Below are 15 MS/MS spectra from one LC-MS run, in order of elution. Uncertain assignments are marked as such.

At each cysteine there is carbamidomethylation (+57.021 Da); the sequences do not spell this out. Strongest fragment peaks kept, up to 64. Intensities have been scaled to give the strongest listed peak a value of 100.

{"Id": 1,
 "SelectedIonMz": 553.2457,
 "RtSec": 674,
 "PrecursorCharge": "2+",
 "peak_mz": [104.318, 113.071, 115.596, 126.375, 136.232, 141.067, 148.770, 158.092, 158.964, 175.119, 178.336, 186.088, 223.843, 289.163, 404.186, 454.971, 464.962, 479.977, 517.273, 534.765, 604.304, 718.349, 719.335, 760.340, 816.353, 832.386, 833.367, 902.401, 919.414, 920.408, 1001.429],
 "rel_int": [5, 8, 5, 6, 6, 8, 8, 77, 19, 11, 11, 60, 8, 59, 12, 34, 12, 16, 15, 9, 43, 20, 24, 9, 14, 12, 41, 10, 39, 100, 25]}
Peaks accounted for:
y1	175.119
y2	289.163
y3	404.186
y4	517.273
y5	604.304
y6	719.335
y7	833.367
y8	920.408
b2	186.088
y7-NH3	816.353
y8-H2O	902.401
a2	158.092
What it could be:
  NASNN(deam)SLDNR	60%
  NASN(deam)NSLDNR	40%
The fragments leave the site open.

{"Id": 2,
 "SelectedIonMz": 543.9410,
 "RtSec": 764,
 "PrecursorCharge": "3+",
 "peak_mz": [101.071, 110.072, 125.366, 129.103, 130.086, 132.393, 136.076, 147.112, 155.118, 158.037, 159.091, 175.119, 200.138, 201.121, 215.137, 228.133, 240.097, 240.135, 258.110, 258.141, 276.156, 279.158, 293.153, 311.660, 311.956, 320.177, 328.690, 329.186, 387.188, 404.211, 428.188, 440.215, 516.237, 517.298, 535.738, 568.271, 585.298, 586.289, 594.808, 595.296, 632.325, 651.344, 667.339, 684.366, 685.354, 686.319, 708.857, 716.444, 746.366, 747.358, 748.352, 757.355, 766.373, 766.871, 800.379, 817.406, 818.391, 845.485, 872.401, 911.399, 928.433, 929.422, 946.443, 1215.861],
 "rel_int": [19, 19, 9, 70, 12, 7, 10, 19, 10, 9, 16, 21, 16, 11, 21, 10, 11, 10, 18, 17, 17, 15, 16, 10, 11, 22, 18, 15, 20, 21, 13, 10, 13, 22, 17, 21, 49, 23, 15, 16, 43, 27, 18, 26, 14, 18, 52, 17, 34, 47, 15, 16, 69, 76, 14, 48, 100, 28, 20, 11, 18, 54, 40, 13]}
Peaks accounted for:
y1	147.112
y2	276.156
y3	404.211
y4	517.298
y5	632.325
y6	747.358
y7	818.391
y8	946.443
b2	200.138
b3	329.186
b5	585.298
b5 2+	293.153
b6	684.366
y1-H2O	129.103
y1-NH3	130.086
y2-H2O	258.141
y3-NH3	387.188
y7-H2O	800.379
y8-H2O	928.433
y8-NH3	929.422
b4-NH3	440.215
b5-NH3	568.271
b6-NH3	667.339
int. QV	228.133
int. EQ-H2O	240.097
int. EQ	258.110
immonium Q	101.071
What it could be:
  AKEQQVQAN(deam)DLQEK	95%

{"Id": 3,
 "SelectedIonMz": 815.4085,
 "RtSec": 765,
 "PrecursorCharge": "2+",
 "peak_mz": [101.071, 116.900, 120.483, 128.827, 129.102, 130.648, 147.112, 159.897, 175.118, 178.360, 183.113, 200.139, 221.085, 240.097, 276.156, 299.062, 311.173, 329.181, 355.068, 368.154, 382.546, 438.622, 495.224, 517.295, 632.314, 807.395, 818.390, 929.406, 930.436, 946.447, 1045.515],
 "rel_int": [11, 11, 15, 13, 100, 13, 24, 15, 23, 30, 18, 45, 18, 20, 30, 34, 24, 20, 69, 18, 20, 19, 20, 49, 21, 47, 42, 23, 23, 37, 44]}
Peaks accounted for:
y1	147.112
y2	276.156
y4	517.295
y7	818.390
y8	946.447
y9	1045.515
b2	200.139
b3	329.181
y1-H2O	129.102
b2-NH3	183.113
b3-H2O	311.173
immonium Q	101.071
What it could be:
  AKEQQVQAN(deam)DLQEK	95%

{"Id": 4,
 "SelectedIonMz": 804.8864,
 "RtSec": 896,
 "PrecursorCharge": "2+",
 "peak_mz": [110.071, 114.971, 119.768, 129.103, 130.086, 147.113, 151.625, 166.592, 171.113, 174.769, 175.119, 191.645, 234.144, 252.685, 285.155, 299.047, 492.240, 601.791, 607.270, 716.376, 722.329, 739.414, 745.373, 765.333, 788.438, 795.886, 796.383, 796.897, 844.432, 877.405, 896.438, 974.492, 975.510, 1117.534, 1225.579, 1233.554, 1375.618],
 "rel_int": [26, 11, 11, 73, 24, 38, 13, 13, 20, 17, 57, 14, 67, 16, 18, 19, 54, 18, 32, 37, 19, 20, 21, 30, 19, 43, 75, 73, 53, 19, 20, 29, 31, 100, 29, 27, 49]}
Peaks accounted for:
y1	147.113
y2	234.144
y5	492.240
y6	607.270
y8	765.333
b6	716.376
b7	844.432
b10	1117.534
b13	1375.618
y1-H2O	129.103
y1-NH3	130.086
prec-H2O 2+	795.886
prec-H2O 2+ isotope	796.383
What it could be:
  MRDLSLQSAN(deam)GSNSK	90%

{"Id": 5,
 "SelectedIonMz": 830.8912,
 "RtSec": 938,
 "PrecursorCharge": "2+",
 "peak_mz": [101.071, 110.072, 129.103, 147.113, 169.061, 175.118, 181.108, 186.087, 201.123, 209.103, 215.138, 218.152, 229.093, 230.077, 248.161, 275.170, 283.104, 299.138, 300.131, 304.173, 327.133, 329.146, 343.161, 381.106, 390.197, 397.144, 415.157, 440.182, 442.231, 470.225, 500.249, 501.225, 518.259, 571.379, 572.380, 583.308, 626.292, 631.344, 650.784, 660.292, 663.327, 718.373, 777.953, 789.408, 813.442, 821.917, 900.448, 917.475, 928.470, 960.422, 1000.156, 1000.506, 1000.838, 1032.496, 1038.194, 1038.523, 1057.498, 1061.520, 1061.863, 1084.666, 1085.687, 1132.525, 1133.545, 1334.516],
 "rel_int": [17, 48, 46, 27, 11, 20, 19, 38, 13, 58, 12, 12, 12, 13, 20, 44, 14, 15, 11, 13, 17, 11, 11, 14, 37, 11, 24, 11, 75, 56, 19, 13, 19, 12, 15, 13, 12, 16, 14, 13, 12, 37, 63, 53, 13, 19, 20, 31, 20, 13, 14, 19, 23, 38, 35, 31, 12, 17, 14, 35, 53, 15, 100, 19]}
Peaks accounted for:
y1	147.113
y2	218.152
y3	275.170
y4	390.197
y5	518.259
y6	631.344
y7	718.373
y8	789.408
y9	917.475
y10	1032.496
y11	1133.545
b2	186.087
b3	300.131
b4	415.157
y1-H2O	129.103
y2-NH3	201.123
y5-NH3	501.225
y9-NH3	900.448
b2-NH3	169.061
b3-NH3	283.104
b4-H2O	397.144
int. NDL	343.161
immonium Q	101.071
What it could be:
  ANNDLTDQASLQN(deam)GAK	99%

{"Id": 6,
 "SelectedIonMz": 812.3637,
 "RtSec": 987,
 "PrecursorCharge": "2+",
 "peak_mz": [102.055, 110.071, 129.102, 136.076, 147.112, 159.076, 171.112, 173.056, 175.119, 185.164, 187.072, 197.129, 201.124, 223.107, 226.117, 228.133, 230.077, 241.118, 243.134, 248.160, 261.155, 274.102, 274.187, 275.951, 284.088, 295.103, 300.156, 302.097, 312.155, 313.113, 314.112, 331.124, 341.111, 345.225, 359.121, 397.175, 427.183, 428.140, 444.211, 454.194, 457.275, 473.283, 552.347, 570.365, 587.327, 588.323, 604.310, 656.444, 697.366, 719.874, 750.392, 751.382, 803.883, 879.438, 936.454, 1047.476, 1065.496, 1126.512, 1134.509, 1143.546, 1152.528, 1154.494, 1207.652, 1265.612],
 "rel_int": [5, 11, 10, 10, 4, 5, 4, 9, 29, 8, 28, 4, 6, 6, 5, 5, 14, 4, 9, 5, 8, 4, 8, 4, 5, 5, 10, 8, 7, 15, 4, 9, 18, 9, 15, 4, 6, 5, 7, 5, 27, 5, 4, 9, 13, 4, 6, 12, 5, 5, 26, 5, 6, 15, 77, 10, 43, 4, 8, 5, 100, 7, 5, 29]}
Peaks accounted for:
y1	175.119
y2	274.187
y3	345.225
y4	473.283
y5	587.327
y6	750.392
y7	879.438
y8	936.454
y9	1065.496
y10	1152.528
y11	1265.612
b2	173.056
b3	230.077
b4	359.121
y9-H2O	1047.476
y10-H2O	1134.509
b4-H2O	341.111
b5-H2O	454.194
a4	331.124
int. GE-CO	159.076
int. AV	171.112
int. GE	187.072
int. LS	201.124
int. EL	243.134
int. SEG	274.102
int. N(deam)GE-H2O	284.088
int. GEL	300.156
int. N(deam)GE	302.097
immonium E	102.055
immonium Y	136.076
What it could be:
  GN(deam)GELSEGEYNQAVR	98%

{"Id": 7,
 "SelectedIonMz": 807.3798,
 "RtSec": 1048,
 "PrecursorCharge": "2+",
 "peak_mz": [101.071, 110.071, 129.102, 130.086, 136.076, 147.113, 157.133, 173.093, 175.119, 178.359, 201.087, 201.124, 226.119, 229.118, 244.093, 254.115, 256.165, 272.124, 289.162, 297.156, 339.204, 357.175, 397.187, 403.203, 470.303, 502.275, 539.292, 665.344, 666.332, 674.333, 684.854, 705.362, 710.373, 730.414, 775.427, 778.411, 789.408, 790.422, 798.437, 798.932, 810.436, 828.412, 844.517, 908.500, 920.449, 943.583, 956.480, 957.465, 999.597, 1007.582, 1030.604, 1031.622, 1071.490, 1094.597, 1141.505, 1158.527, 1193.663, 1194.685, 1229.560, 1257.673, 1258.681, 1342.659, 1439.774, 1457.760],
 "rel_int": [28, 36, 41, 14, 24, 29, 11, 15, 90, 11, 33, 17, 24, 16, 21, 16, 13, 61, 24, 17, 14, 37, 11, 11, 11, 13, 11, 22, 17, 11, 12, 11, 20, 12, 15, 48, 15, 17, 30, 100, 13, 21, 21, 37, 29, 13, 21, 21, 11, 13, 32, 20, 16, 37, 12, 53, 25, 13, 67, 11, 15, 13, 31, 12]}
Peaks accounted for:
y1	175.119
y2	289.162
y3	403.203
y4	502.275
y5	665.344
y6	828.412
y8	1071.490
y9	1158.527
y10	1229.560
y11	1342.659
b2	201.087
b3	272.124
y9-NH3	1141.505
b3-H2O	254.115
a2	173.093
int. AAL	256.165
immonium Q	101.071
immonium Y	136.076
What it could be:
  EAALASN(deam)QYYVNNR	55%
  EAALASNQ(deam)YYVNNR	40%
The fragments leave the site open.

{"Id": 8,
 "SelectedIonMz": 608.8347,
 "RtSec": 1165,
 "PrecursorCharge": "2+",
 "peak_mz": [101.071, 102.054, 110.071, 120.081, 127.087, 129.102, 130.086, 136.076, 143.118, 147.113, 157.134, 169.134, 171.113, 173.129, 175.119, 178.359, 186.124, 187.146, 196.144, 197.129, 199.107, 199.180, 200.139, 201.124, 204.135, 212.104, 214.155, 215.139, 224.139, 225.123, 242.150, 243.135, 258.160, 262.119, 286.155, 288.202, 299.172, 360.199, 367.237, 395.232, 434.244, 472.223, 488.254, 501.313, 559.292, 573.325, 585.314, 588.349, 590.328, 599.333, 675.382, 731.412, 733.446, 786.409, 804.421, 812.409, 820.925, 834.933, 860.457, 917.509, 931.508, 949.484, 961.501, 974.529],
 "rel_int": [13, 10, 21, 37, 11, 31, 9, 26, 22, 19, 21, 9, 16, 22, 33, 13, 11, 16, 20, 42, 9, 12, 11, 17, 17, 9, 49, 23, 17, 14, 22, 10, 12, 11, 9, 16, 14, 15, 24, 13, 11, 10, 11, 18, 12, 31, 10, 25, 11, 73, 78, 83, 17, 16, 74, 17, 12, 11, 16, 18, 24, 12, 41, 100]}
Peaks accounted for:
y1	175.119
y2	288.202
y5	501.313
y6	588.349
y7	675.382
y8	804.421
y9	917.509
y10	974.529
b2	242.150
b3	299.172
y8-H2O	786.409
b2-H2O	224.139
b2-NH3	225.123
b4-NH3	395.232
a1	101.071
a2	214.155
prec-H2O 2+	599.333
int. LG-CO	143.118
int. LG	171.113
int. LE-CO	215.139
int. LE	243.135
immonium E	102.054
What it could be:
  QLGLESSGGVLR picked at isotope +1	90%

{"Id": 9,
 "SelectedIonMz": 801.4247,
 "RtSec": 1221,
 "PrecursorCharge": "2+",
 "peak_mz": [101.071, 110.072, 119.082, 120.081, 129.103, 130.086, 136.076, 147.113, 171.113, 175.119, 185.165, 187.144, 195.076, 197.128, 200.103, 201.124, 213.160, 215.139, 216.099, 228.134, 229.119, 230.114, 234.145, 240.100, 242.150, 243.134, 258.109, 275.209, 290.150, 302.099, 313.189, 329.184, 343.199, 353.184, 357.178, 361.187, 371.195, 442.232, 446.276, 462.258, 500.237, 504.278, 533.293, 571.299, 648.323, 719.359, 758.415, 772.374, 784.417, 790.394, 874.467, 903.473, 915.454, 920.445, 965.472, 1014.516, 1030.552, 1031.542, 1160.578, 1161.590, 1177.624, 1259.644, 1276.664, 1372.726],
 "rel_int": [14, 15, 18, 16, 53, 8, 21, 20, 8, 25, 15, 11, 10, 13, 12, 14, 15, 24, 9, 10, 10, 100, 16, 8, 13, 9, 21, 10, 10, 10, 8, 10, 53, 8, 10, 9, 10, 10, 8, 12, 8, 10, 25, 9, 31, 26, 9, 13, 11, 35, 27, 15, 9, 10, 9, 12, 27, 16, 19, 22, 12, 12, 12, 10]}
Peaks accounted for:
y1	147.113
y2	234.145
y4	462.258
y5	533.293
y6	648.323
y7	719.359
y8	790.394
y9	903.473
y10	1031.542
y11	1160.578
y12	1259.644
y13	1372.726
b2	230.114
b3	343.199
b5	571.299
y1-H2O	129.103
y1-NH3	130.086
y8-H2O	772.374
y10-NH3	1014.516
int. LV-CO	185.165
int. IS	201.124
int. LV	213.160
int. VE	229.119
int. EQ-H2O	240.100
int. QL	242.150
int. EQ	258.109
int. N(deam)AD	302.099
int. QIA	313.189
int. EQI-H2O	353.184
int. VEQ	357.178
int. EQI	371.195
int. EQIA	442.232
immonium Q	101.071
y11 isotope	1161.590
What it could be:
  TQLVEQIAAN(deam)ADISK	99%

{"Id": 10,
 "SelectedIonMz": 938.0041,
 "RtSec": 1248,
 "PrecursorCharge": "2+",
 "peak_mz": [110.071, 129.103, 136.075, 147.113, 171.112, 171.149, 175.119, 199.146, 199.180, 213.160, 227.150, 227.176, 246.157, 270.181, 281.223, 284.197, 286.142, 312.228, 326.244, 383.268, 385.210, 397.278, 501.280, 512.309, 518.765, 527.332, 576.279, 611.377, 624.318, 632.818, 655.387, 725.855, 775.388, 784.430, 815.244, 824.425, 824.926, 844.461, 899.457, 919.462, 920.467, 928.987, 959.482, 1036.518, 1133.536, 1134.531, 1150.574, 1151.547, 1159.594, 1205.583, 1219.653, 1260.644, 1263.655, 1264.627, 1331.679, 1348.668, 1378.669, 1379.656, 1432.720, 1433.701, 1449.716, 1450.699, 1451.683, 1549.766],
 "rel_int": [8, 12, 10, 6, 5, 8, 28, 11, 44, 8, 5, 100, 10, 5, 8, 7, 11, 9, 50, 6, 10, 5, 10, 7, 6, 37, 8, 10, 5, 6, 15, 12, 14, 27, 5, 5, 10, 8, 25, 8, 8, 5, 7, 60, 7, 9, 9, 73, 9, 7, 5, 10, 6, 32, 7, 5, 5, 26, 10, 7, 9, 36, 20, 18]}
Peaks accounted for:
y1	175.119
y2	246.157
y5	527.332
y6	655.387
y7	784.430
y8	899.457
y9	1036.518
y9 2+	518.765
y10	1151.547
y10 2+	576.279
y11	1264.627
y11 2+	632.818
y12	1379.656
y13	1450.699
y13 2+	725.855
y14	1549.766
y14 2+	775.388
y15 2+	824.926
b2	227.176
b3	326.244
b6	611.377
b12	1348.668
y10-H2O	1133.536
y10-NH3	1134.531
a2	199.180
prec-H2O 2+	928.987
int. VA	171.112
int. VV-CO	171.149
int. VV	199.146
int. LV	213.160
int. VVA	270.181
int. VAD	286.142
int. LVV	312.228
int. LVVA	383.268
int. VVAD	385.210
immonium H	110.071
What it could be:
  ILVVADIN(deam)HDEQPALAR	99%

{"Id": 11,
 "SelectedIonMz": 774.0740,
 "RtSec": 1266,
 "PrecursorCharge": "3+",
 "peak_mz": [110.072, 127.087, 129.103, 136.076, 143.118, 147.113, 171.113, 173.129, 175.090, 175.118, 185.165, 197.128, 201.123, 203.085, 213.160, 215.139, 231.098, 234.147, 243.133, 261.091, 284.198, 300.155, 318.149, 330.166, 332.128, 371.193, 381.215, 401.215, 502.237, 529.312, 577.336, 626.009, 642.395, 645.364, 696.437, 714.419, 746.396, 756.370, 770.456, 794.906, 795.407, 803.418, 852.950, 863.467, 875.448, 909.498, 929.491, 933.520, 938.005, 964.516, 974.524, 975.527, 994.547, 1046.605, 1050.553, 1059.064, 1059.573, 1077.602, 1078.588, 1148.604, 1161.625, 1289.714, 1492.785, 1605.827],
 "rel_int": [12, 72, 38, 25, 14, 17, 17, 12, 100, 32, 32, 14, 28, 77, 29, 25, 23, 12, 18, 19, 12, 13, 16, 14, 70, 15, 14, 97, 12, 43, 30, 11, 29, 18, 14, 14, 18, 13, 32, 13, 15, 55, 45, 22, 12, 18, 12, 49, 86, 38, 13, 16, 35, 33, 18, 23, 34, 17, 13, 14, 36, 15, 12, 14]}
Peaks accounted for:
y1	175.118
y3	401.215
y4	529.312
y5	642.395
y6	770.456
y7	933.520
y8	1046.605
y9	1161.625
y10	1289.714
y10 2+	645.364
y12 2+	746.396
y13	1605.827
y13 2+	803.418
y14 2+	852.950
y15 2+	909.498
y16 2+	938.005
y17 2+	994.547
y18 2+	1059.064
b2	203.085
b3	332.128
b5	502.237
y13-NH3 2+	794.906
y16-NH3 2+	929.491
y18-NH3 2+	1050.553
a2	175.090
int. LG-CO	143.118
int. LG	171.113
int. LV-CO	185.165
int. LV	213.160
int. EL-CO	215.139
int. EL	243.133
int. ME	261.091
int. LGL	284.198
int. ELG	300.155
immonium Y	136.076
y13-NH3 2+ isotope	795.407
y18 2+ isotope	1059.573
What it could be:
  AMELGLVNSDKDIYQLKPER picked at isotope +1	99%

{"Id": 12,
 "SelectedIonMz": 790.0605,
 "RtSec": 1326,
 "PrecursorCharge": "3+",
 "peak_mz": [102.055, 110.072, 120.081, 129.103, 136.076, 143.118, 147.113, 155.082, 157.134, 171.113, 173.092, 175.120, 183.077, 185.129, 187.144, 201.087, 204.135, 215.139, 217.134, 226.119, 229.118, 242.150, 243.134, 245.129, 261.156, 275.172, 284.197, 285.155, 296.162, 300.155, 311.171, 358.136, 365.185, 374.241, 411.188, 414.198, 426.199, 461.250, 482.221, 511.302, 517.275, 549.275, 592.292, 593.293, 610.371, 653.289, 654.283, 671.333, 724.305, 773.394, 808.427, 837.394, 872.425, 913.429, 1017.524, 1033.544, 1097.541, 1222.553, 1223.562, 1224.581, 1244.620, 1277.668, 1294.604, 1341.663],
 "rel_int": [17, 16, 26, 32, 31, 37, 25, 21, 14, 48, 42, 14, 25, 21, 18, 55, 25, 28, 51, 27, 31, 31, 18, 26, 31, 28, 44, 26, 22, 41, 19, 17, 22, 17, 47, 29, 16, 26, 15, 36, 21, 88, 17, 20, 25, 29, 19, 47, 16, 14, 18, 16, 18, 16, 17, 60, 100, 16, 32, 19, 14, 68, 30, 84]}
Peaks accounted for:
y1	147.113
y2	261.156
y3	374.241
y4	511.302
y5	610.371
y7	872.425
y9	1097.541
y9 2+	549.275
y10	1244.620
y11	1341.663
y11 2+	671.333
b2	201.087
b9	913.429
y1-H2O	129.103
y7-CH4SO	808.427
y9-CH4SO	1033.544
y9-CH4SO 2+	517.275
y11-CH4SO	1277.668
b2-H2O	183.077
b3-H2O	296.162
b4-H2O	411.188
b5-H2O	482.221
b7-H2O	653.289
a1	102.055
a2	173.092
int. GI-CO	143.118
int. AL-CO	157.134
int. GI	171.113
int. AL	185.129
int. IE-CO	215.139
int. PF-CO	217.134
int. PQ	226.119
int. LD	229.118
int. IE	243.134
int. PF	245.129
int. NGI	285.155
int. ALD	300.155
int. DANG	358.136
int. LDAN	414.198
int. PQM(ox)DVH	724.305
immonium H	110.072
immonium F	120.081
What it could be:
  EALDANGIEIPFPQM(ox)DVHLNK picked at isotope +1	99%

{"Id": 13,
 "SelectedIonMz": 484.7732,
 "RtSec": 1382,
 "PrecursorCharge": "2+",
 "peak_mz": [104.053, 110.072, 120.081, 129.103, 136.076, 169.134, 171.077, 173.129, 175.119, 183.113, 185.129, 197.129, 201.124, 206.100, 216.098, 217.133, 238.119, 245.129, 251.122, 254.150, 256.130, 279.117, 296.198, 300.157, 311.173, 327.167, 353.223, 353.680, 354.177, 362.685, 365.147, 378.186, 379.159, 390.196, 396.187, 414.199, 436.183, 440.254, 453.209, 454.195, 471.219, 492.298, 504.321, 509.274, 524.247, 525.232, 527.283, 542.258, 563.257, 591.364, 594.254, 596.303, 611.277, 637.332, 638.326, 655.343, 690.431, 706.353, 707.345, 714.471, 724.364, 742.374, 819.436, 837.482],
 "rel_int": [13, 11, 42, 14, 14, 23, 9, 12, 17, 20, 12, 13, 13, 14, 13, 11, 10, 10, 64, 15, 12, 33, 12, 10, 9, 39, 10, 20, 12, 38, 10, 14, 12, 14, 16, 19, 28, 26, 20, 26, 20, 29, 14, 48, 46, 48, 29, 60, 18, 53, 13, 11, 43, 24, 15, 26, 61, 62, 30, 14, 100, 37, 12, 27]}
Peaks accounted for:
y1	175.119
y4	492.298
y5	591.364
y6	690.431
b2	279.117
b3	378.186
a2	251.122
immonium M	104.053
immonium F	120.081
What it could be:
  MFVVIFGR	98%

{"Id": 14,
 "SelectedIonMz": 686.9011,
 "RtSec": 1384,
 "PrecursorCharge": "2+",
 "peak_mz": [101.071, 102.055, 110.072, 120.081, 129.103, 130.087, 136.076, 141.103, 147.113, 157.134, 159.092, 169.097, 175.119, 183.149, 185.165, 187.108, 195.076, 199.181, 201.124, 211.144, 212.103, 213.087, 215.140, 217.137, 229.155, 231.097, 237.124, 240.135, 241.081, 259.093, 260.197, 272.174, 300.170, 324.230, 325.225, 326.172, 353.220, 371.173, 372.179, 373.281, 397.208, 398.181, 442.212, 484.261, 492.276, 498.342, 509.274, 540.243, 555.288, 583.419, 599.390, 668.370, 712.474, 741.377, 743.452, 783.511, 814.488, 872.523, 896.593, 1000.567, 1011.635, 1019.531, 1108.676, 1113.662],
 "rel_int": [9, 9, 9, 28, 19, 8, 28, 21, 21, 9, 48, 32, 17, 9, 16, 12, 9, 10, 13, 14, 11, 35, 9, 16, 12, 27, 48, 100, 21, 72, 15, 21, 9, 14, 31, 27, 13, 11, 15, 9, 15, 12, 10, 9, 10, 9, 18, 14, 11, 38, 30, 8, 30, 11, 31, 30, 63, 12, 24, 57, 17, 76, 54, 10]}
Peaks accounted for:
y1	175.119
y2	272.174
y4	498.342
y5	599.390
y6	712.474
y7	783.511
y8	896.593
y10	1108.676
a2	237.124
int. IIP	324.230
int. PDL	326.172
int. PDLA	397.208
immonium Y	136.076
What it could be:
  TYPDLALTIIPR	90%

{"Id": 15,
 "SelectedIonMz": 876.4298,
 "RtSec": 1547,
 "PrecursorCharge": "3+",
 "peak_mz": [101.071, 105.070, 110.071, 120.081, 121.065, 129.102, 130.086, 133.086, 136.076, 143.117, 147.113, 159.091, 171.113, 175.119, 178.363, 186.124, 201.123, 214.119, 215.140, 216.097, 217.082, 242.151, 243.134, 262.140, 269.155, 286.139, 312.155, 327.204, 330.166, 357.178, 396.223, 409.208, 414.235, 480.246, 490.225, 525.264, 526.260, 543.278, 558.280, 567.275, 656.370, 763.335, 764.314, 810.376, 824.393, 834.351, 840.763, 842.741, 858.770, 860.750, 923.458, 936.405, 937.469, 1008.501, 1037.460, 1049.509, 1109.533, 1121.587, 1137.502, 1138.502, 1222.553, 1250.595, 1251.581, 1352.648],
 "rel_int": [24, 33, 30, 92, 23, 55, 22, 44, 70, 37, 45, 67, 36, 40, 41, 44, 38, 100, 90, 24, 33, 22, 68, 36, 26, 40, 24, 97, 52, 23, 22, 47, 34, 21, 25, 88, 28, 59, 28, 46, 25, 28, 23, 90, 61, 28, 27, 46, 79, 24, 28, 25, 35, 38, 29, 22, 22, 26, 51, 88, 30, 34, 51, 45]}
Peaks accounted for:
y1	147.113
y2	262.140
y3	409.208
y4	480.246
y5	567.275
y7	810.376
y8	923.458
y9	1109.533
b2	243.134
b3	357.178
b16 2+	937.469
y1-H2O	129.102
y1-NH3	130.086
a2	215.140
immonium Q	101.071
immonium H	110.071
immonium F	120.081
immonium Y	136.076
immonium W	159.091
What it could be:
  IENTQFAVHYSVQWIGWSAFDK picked at isotope +1	98%

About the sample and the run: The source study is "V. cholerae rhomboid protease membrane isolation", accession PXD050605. The sample was taken from Vibrio cholerae O1 biovar El Tor str. N16961. Sample details: strain: N16961; material: membrane fraction; fraction: gel band 10. Peptides were produced with trypsin as the protease. Spectra from Orbitrap Fusion Lumos.